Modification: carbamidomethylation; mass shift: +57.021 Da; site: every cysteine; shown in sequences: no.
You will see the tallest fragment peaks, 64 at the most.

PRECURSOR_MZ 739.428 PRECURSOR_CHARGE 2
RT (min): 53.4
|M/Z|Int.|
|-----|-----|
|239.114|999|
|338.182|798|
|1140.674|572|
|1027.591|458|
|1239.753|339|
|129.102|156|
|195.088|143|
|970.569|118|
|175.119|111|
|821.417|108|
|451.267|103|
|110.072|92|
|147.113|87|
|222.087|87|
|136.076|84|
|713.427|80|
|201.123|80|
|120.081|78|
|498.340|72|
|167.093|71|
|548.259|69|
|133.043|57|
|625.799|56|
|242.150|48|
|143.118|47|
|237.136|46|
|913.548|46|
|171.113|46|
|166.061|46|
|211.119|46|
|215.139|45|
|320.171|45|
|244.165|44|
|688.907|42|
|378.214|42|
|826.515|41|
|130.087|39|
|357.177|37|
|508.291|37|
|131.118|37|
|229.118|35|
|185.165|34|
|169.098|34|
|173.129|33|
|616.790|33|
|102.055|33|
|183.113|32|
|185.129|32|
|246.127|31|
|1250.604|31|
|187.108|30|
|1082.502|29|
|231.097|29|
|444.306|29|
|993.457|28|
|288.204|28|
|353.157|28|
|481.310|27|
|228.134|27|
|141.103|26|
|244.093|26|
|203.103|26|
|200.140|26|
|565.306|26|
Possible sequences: {"THVLGGSISQPILR": "50%", "THVLGGSISQPIIR": "50%"}
Leucine and isoleucine cannot be told apart here.
Measured neutral mass: 1476.841 Da
Marked peaks (best match): 110.072 -> immonium H, 143.118 -> internal LG-28, 171.113 -> internal LG, 173.129 -> internal SI-28, 175.119 -> y1, 183.113 -> internal SI-18, 201.123 -> internal SI, 211.119 -> a2, 228.134 -> internal LGG, 237.136 -> internal HV, 239.114 -> b2, 288.204 -> y2, 320.171 -> b3-18, 338.182 -> b3, 451.267 -> b4, 481.310 -> y4-17, 498.340 -> y4, 508.291 -> b5, 565.306 -> b6, 688.907 -> y13^2+, 713.427 -> y6, 826.515 -> y7, 913.548 -> y8, 970.569 -> y9, 1027.591 -> y10, 1140.674 -> y11, 1239.753 -> y12

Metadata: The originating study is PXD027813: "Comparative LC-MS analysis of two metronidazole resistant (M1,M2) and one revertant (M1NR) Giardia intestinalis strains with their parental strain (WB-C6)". The sample material stems from Giardia lamblia ATCC 50803. Proteomic comparison of two UV-mutagenesis-derived, in vitro selected metronidazole-resistant Giardia intestinalis lines (M1, M2) and a spontaneous sensitive revertant (M1NR) with their parental line WB-C6, to find changes underlying metronidazole resistance. Four replicates per line were grown without metronidazole; M1 was also grown with 20 µM metronidazole. The enzyme used for digestion was trypsin. Data were collected with HCD fragmentation on Q Exactive Plus.